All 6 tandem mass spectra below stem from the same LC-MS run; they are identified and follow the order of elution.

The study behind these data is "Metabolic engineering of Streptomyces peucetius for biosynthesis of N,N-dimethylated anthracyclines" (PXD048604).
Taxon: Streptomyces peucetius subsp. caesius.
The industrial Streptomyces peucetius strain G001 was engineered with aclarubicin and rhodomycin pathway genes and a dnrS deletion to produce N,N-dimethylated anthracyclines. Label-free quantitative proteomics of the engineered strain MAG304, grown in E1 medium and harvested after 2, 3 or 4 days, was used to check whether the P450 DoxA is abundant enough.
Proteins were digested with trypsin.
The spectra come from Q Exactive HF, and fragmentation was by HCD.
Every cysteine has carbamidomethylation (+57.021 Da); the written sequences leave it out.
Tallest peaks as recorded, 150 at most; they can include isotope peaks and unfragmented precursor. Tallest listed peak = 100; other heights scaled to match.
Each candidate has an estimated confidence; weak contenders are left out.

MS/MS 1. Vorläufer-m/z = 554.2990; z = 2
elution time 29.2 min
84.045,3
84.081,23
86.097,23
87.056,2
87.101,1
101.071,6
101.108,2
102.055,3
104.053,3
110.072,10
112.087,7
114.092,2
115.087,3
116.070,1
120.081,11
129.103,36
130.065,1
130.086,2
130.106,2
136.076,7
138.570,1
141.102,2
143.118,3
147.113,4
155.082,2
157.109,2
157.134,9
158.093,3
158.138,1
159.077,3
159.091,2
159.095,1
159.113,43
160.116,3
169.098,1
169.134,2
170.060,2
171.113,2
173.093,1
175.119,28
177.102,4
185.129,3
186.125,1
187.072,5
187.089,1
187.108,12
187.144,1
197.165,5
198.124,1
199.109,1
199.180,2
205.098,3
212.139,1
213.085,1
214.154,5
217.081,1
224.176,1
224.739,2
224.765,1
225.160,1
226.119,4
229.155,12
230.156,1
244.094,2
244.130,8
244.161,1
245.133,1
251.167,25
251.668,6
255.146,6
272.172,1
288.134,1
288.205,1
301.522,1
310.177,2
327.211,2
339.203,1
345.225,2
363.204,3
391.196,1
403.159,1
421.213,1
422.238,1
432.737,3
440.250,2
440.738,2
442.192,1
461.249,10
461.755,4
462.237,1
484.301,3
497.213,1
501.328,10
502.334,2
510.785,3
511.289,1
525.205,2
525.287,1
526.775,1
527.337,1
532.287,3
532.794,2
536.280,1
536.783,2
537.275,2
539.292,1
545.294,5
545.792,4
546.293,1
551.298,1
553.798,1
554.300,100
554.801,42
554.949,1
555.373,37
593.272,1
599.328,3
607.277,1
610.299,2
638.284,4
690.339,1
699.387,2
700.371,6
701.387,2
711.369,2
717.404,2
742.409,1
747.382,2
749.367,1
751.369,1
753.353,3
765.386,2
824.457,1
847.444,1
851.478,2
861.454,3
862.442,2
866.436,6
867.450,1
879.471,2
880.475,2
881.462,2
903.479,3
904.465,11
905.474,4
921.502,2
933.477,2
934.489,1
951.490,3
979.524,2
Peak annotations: 175.119 -> y1; 501.328 -> y4; 717.404 -> y6; 432.737 -> y7²⁺; 921.502 -> y8; 461.249 -> y8²⁺; 510.785 -> y9²⁺; 187.108 -> b2; 244.130 -> b3; 391.196 -> b4; 607.277 -> b6; 933.477 -> b9; 157.109 -> y1-H2O; 158.093 -> y1-NH3; 484.301 -> y4-NH3; 599.328 -> y5-NH3; 699.387 -> y6-H2O; 700.371 -> y6-NH3; 847.444 -> y7-NH3; 903.479 -> y8-H2O; 904.465 -> y8-NH3; 169.098 -> b2-H2O; 226.119 -> b3-H2O; 159.113 -> a2; 363.204 -> a4; 545.294 -> precursor-H2O²⁺; 554.300 -> precursor²⁺; 143.118 -> GI-CO internal; 171.113 -> GI internal; 177.102 -> GF-CO internal; 205.098 -> GF internal; 217.081 -> TD internal; 86.097 -> L/I immonium; 112.087 -> R-NH3 immonium; 120.081 -> F immonium; 87.101 -> L/I immonium isotope; 160.116 -> a2 isotope; 245.133 -> b3 isotope; 461.755 -> y8²⁺ isotope; 502.334 -> y4 isotope; 511.289 -> y9²⁺ isotope; 545.792 -> precursor-H2O²⁺ isotope; 546.293 -> precursor-H2O²⁺ 2nd isotope; 554.801 -> precursor²⁺ isotope; 905.474 -> y8-NH3 isotope
Best candidate: SVGFTDGIRR (very strong, 99%)
Monoisotopic mass: 1106.5833 Da

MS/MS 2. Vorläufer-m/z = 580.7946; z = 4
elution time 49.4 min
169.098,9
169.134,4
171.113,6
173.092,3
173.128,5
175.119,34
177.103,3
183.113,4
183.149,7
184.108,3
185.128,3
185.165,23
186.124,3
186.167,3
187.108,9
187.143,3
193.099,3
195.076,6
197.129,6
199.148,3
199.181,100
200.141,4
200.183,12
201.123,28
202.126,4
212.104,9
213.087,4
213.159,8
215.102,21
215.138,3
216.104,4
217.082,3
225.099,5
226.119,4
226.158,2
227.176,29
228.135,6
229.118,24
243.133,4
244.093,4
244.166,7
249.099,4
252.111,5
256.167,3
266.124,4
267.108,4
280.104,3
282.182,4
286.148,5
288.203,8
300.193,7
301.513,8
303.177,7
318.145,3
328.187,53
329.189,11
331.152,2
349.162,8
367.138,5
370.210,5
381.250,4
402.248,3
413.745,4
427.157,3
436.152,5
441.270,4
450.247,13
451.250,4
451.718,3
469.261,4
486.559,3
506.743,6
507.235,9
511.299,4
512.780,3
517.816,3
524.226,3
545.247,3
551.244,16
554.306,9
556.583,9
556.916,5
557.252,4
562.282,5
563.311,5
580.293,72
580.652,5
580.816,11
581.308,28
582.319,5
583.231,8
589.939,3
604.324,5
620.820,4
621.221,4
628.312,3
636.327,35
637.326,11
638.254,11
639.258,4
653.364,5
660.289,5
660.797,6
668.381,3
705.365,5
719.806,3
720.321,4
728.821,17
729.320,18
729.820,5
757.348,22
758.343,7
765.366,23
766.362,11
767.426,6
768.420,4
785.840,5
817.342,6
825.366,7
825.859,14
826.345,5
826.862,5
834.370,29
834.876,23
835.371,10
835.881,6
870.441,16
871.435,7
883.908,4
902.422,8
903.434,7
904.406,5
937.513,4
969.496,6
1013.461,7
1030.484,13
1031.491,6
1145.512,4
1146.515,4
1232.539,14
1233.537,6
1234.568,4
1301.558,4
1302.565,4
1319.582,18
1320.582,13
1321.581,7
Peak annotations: 175.119 -> y1; 303.177 -> y2; 450.247 -> y3; 636.327 -> y4; 765.366 -> y5; 902.422 -> y6; 451.718 -> y6²⁺; 1030.484 -> y7; 1145.512 -> y8; 1232.539 -> y9; 1319.582 -> y10; 660.289 -> y10²⁺; 728.821 -> y11²⁺; 785.840 -> y12²⁺; 524.226 -> y12³⁺; 834.370 -> y13²⁺; 556.583 -> y13³⁺; 883.908 -> y14²⁺; 227.176 -> b2; 441.270 -> b4; 562.282 -> b15³⁺; 286.148 -> y2-NH3; 1013.461 -> y7-NH3; 506.743 -> y7-H2O²⁺; 507.235 -> y7-NH3²⁺; 1301.558 -> y10-H2O; 825.366 -> y13-H2O²⁺; 825.859 -> y13-NH3²⁺; 199.181 -> a2; 169.134 -> VP-CO internal; 184.108 -> PN-CO internal; 185.165 -> IV-CO internal; 187.108 -> VD-CO internal; 197.129 -> VP internal; 201.123 -> DL-CO internal; 212.104 -> PN internal; 213.159 -> IV internal; 215.102 -> VD internal; 225.099 -> HS internal; 229.118 -> DL internal; 244.093 -> DQ internal; 249.099 -> HE-H2O internal; 252.111 -> NH internal; 266.124 -> QH internal; 267.108 -> HE internal; 328.187 -> IVD internal; 349.162 -> PNH internal; 427.157 -> HSSD internal; 638.254 -> PNHSSD internal; 186.167 -> IV-CO internal isotope; 200.183 -> a2 isotope; 202.126 -> DL-CO internal isotope; 216.104 -> VD internal isotope; 329.189 -> IVD internal isotope; 451.250 -> y3 isotope; 556.916 -> y13³⁺ isotope; 557.252 -> y13³⁺ 2nd isotope; 637.326 -> y4 isotope; 639.258 -> PNHSSD internal isotope; 729.320 -> y11²⁺ isotope; 729.820 -> y11²⁺ 2nd isotope; 834.876 -> y13²⁺ isotope; 835.371 -> y13²⁺ 2nd isotope; 835.881 -> y13²⁺ 3rd isotope; 903.434 -> y6 isotope; 1031.491 -> y7 isotope; 1146.515 -> y8 isotope; 1233.537 -> y9 isotope; 1302.565 -> y10-H2O isotope; 1320.582 -> y10 isotope; 1321.581 -> y10 2nd isotope
Best candidate: IIVDLVPNHSSDQHEWFQR (very strong, 99%)
Monoisotopic mass: 2319.1396 Da

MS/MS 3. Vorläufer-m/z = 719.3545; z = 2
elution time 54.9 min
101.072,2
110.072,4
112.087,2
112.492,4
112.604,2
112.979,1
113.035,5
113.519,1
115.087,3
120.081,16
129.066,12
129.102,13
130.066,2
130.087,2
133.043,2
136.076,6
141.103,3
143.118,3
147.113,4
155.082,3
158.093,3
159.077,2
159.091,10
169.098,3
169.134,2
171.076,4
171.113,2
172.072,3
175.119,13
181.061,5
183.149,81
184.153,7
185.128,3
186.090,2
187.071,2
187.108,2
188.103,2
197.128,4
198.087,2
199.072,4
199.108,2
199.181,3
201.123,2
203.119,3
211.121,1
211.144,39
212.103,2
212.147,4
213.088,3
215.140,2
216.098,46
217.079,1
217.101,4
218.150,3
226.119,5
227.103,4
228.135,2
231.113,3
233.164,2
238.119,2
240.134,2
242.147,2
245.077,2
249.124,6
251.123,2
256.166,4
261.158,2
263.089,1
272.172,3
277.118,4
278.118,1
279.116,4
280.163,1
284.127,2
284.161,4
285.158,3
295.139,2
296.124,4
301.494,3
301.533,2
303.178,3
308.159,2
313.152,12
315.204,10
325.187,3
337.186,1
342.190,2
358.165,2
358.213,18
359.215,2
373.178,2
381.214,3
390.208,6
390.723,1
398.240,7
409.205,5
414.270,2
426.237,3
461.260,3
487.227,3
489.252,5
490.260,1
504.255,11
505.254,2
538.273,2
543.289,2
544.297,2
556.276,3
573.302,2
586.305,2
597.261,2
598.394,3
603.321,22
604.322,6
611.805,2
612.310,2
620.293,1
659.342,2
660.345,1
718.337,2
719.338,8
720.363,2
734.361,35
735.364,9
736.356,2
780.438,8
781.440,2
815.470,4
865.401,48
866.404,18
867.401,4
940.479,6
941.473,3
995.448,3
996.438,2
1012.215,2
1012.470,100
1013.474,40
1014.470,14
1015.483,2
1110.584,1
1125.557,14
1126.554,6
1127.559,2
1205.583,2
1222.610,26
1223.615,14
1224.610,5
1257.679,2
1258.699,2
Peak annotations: 175.119 -> y1; 303.178 -> y3; 390.208 -> y4; 504.255 -> y5; 603.321 -> y6; 734.361 -> y7; 865.401 -> y8; 1012.470 -> y9; 1125.557 -> y10; 1222.610 -> y11; 611.805 -> y11²⁺; 216.098 -> b2; 313.152 -> b3; 426.237 -> b4; 573.302 -> b5; 158.093 -> y1-NH3; 487.227 -> y5-NH3; 995.448 -> y9-NH3; 1205.583 -> y11-NH3; 198.087 -> b2-H2O; 199.072 -> b2-NH3; 295.139 -> b3-H2O; 296.124 -> b3-NH3; 409.205 -> b4-NH3; 556.276 -> b5-NH3; 188.103 -> a2; 285.158 -> a3; 398.240 -> a4; 101.072 -> GA-CO internal; 129.066 -> GA internal; 183.149 -> PI-CO internal; 211.144 -> PI internal; 212.103 -> NP internal; 233.164 -> IF-CO internal; 251.123 -> FM-CO internal; 261.158 -> IF internal; 263.089 -> MM internal; 279.116 -> FM internal; 325.187 -> NPI internal; 358.213 -> PIF internal; 489.252 -> PIFM internal; 620.293 -> PIFMM internal; 112.087 -> R-NH3 immonium; 120.081 -> F immonium; 184.153 -> PI-CO internal isotope; 212.147 -> PI internal isotope; 217.101 -> b2 isotope; 359.215 -> PIF internal isotope; 490.260 -> PIFM internal isotope; 604.322 -> y6 isotope; 612.310 -> y11²⁺ isotope; 735.364 -> y7 isotope; 866.404 -> y8 isotope; 867.401 -> y8 2nd isotope; 1013.474 -> y9 isotope; 1014.470 -> y9 2nd isotope; 1015.483 -> y9 3rd isotope; 1126.554 -> y10 isotope; 1127.559 -> y10 2nd isotope; 1223.615 -> y11 isotope; 1224.610 -> y11 2nd isotope
Best candidate: TNPIFMMVNSGAR (very strong, 99%)
Monoisotopic mass: 1436.6904 Da

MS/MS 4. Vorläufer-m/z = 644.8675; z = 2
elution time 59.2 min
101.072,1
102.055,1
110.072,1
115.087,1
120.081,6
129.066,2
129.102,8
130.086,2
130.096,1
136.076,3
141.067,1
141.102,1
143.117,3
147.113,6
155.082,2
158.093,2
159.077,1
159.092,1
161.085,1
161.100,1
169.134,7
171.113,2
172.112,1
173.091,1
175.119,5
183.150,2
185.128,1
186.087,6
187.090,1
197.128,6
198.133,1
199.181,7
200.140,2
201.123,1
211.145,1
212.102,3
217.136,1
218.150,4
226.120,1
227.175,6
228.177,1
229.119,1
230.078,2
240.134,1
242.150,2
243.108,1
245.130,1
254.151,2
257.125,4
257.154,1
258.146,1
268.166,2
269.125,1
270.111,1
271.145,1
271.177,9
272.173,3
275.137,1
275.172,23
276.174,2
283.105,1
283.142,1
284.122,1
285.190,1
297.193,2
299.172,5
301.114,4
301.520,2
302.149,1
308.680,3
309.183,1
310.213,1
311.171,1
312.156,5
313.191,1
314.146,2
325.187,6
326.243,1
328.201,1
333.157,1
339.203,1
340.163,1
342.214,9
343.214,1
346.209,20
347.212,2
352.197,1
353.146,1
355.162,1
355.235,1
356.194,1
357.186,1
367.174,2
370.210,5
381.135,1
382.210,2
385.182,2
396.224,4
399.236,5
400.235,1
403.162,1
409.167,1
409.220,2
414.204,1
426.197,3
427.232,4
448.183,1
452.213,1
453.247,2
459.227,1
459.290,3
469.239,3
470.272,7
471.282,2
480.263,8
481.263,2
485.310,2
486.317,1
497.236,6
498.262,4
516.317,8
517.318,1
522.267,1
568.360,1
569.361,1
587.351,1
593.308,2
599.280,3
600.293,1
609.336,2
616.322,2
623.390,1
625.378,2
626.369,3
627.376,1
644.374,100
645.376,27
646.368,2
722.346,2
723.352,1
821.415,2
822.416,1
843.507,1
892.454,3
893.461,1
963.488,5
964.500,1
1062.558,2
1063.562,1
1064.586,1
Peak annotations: 175.119 -> y1; 522.267 -> y4; 593.308 -> y5; 722.346 -> y6; 821.415 -> y7; 892.454 -> y8; 963.488 -> y9; 1062.558 -> y10; 227.175 -> b2; 326.243 -> b3; 158.093 -> y1-NH3; 357.186 -> y3-H2O; 199.181 -> a2; 102.055 -> E immonium; 120.081 -> F immonium; 228.177 -> b2 isotope; 723.352 -> y6 isotope; 822.416 -> y7 isotope; 893.461 -> y8 isotope; 964.500 -> y9 isotope; 1063.562 -> y10 isotope
Best candidate: LLVAAVEAFAER (strong, 90%)
Monoisotopic mass: 1287.7187 Da

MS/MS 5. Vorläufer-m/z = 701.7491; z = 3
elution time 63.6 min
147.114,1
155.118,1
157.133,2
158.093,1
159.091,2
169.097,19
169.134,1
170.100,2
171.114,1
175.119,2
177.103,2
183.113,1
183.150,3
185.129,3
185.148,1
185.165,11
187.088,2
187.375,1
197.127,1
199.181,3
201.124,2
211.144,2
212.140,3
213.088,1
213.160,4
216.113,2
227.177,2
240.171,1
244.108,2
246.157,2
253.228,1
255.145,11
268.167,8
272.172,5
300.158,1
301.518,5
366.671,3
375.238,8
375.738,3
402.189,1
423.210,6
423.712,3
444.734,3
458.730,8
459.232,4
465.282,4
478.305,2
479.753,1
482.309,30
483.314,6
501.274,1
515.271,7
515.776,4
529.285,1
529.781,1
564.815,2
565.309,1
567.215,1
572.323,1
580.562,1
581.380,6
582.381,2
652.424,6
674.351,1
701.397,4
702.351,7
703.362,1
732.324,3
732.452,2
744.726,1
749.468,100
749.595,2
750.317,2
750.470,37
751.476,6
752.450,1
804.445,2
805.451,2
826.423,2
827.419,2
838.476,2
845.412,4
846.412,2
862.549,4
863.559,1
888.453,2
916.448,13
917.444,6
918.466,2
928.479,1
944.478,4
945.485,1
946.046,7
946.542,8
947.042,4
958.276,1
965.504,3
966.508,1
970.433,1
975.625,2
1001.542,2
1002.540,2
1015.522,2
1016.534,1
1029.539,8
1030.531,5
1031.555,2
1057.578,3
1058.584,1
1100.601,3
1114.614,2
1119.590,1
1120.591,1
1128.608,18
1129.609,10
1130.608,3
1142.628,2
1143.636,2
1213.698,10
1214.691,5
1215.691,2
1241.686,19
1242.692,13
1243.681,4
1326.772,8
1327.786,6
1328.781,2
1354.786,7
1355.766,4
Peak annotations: 175.119 -> y1; 272.172 -> y2; 482.309 -> y4; 581.380 -> y5; 652.424 -> y6; 749.468 -> y7; 375.238 -> y7²⁺; 862.549 -> y8; 975.625 -> y9; 946.046 -> y17²⁺; 213.160 -> b2; 944.478 -> b8; 1057.578 -> b9; 529.285 -> b9²⁺; 1128.608 -> b10; 564.815 -> b10²⁺; 1241.686 -> b11; 1354.786 -> b12; 158.093 -> y1-NH3; 255.145 -> y2-NH3; 465.282 -> y4-NH3; 732.452 -> y7-NH3; 185.165 -> a2; 1213.698 -> a11; 1326.772 -> a12; 157.133 -> LA-CO internal; 169.097 -> PA internal; 169.134 -> VP-CO internal; 171.114 -> AV internal; 183.150 -> IP-CO internal; 185.129 -> LA internal; 197.127 -> VP internal; 199.181 -> LI-CO internal; 211.144 -> IP internal; 227.177 -> LI internal; 268.167 -> PAV internal; 478.305 -> PAVPL internal; 170.100 -> PA internal isotope; 375.738 -> y7²⁺ isotope; 483.314 -> y4 isotope; 582.381 -> y5 isotope; 750.470 -> y7 isotope; 751.476 -> y7 2nd isotope; 863.559 -> y8 isotope; 945.485 -> b8 isotope; 946.542 -> y17²⁺ isotope; 947.042 -> y17²⁺ 2nd isotope; 1058.584 -> b9 isotope; 1129.609 -> b10 isotope; 1130.608 -> b10 2nd isotope; 1214.691 -> a11 isotope; 1215.691 -> a11 2nd isotope; 1242.692 -> b11 isotope; 1327.786 -> a12 isotope; 1328.781 -> a12 2nd isotope
Best candidate: LVPERGYELALIPAVPLPR (very strong, 99%)
Monoisotopic mass: 2102.2252 Da

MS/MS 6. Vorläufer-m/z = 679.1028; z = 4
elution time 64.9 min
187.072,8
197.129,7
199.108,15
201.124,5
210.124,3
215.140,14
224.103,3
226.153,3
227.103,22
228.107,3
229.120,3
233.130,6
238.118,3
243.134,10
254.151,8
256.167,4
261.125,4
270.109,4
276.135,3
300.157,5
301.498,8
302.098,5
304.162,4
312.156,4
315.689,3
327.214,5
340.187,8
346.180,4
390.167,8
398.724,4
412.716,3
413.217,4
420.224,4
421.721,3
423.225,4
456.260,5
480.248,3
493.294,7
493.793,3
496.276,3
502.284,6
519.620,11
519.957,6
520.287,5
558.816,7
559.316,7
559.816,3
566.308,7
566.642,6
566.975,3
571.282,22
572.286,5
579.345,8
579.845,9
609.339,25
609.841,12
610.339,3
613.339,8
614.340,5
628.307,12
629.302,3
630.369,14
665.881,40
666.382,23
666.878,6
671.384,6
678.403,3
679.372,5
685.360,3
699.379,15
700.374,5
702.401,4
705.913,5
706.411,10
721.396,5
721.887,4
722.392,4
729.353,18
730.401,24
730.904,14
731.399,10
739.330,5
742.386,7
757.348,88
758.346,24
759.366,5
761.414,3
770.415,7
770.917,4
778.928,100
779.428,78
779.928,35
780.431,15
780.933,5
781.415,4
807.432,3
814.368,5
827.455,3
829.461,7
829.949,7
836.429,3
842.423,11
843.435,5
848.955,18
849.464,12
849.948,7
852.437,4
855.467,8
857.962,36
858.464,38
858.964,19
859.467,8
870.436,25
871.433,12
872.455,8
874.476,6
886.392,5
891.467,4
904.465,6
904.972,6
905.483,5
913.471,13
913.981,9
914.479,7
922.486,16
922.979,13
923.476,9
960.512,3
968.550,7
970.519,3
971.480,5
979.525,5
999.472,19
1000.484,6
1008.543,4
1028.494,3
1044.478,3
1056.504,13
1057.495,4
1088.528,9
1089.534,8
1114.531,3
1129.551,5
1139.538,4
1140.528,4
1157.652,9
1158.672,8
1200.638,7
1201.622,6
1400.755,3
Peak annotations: 304.162 -> y2; 630.369 -> y5; 315.689 -> y5²⁺; 493.294 -> y8²⁺; 558.816 -> y9²⁺; 609.339 -> y10²⁺; 665.881 -> y11²⁺; 730.401 -> y12²⁺; 778.928 -> y13²⁺; 519.620 -> y13³⁺; 829.461 -> y14²⁺; 857.962 -> y15²⁺; 922.486 -> y16²⁺; 327.214 -> b3; 456.260 -> b4; 571.282 -> b5; 628.307 -> b6; 757.348 -> b7; 870.436 -> b8; 999.472 -> b9; 1056.504 -> b10; 613.339 -> y5-NH3; 742.386 -> y6-NH3; 855.467 -> y7-NH3; 968.550 -> y8-NH3; 1200.638 -> y10-NH3; 721.396 -> y12-H2O²⁺; 721.887 -> y12-NH3²⁺; 770.415 -> y13-NH3²⁺; 848.955 -> y15-H2O²⁺; 913.471 -> y16-H2O²⁺; 970.519 -> y17-NH3²⁺; 739.330 -> b7-H2O; 1139.538 -> b11-H2O; 1140.528 -> b11-NH3; 729.353 -> a7; 971.480 -> a9; 187.072 -> GE internal; 197.129 -> LT-H2O internal; 199.108 -> TP internal; 215.140 -> LT internal; 227.103 -> PE internal; 243.134 -> EL internal; 300.157 -> GEL internal; 302.098 -> EDG internal; 340.187 -> PEL internal; 346.180 -> LTM internal; 685.360 -> PELTML internal; 228.107 -> PE internal isotope; 493.793 -> y8²⁺ isotope; 519.957 -> y13³⁺ isotope; 520.287 -> y13³⁺ 2nd isotope; 559.316 -> y9²⁺ isotope; 559.816 -> y9²⁺ 2nd isotope; 572.286 -> b5 isotope; 609.841 -> y10²⁺ isotope; 610.339 -> y10²⁺ 2nd isotope; 614.340 -> y5-NH3 isotope; 666.382 -> y11²⁺ isotope; 666.878 -> y11²⁺ 2nd isotope; 722.392 -> y12-NH3²⁺ isotope; 730.904 -> y12²⁺ isotope; 731.399 -> y12²⁺ 2nd isotope; 758.346 -> b7 isotope; 770.917 -> y13-NH3²⁺ isotope; 779.428 -> y13²⁺ isotope; 779.928 -> y13²⁺ 2nd isotope; 780.431 -> y13²⁺ 3rd isotope; 849.464 -> y15-H2O²⁺ isotope; 858.464 -> y15²⁺ isotope; 858.964 -> y15²⁺ 2nd isotope; 859.467 -> y15²⁺ 3rd isotope; 871.433 -> b8 isotope
Best candidate: GLREDGELEGTPELTMLLEGLRER (very strong, 99%)
Monoisotopic mass: 2712.3752 Da